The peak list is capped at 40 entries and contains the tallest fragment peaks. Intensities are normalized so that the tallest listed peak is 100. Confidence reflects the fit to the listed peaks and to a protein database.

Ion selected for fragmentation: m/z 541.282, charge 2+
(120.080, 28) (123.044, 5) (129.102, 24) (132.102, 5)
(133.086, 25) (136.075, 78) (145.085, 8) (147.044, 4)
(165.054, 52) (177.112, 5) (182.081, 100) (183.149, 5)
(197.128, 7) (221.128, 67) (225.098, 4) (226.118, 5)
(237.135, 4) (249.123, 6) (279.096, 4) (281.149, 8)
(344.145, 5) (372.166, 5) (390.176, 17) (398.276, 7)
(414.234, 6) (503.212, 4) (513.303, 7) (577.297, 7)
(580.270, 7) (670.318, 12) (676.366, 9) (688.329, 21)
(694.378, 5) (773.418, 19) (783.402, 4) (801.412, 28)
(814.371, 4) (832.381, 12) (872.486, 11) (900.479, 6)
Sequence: (-17.03)-QLYDKGLVY (prob. 99%)
Modifications: cyclisation to pyroglutamate on the N-terminus; Molecular formula: C52H76N10O15; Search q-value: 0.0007; Protein match: Isoleucine--tRNA ligase, cytoplasmic (IARS1, P41252); Taxon: Homo sapiens; Neutral mass: 1080.549 Da; Order not shown by the fragments: Q1-Y3, K5-G6
Interpreted peaks: 136.075 immonium Y; 182.081 y(1); 197.128 a(2); 279.096 int(YD); 281.149 y(2); 398.276 int(KGLV); 414.234 int(DKGL); 503.212 b(4); 670.318 b(6)-H2O; 676.366 y(6)-H2O; 688.329 b(6); 694.378 y(6); 773.418 a(7); 783.402 b(7)-H2O; 801.412 b(7); 872.486 a(8); 900.479 b(8)

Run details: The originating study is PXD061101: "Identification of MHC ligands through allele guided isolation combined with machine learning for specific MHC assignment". Taxonomy: Homo sapiens. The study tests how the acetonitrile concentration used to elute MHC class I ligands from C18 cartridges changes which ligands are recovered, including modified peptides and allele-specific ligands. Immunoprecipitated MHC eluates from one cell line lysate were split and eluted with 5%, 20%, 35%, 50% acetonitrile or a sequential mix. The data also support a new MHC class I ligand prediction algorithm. Sample conditions: strain: LP-1; material: cell line MHC class I immunopeptides; extract: 50% acetonitrile C18 elution. Sample preparation did not include digestion with a protease. Setup: Q Exactive, HCD.